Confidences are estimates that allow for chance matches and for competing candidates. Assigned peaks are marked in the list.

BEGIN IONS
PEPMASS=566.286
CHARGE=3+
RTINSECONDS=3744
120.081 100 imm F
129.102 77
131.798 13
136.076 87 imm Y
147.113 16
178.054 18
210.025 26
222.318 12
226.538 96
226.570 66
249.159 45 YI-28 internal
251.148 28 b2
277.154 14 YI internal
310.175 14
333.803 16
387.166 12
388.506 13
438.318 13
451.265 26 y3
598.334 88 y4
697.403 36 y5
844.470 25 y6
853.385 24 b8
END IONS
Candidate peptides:
1. LHSTENGNFVFYIR 90%
PTMs: none
Elemental formula: C78H113N21O22
Intensity explained: 55%
Cleavages seen: 5 of 13
Measured neutral mass: 1695.836 Da

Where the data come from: The material is from Fervidobacterium changbaicum. Sample details: strain: CBS-1; genome: CP026721. The protease here was trypsin. The mass spectrometer used for acquisition was Orbitrap Exploris 480.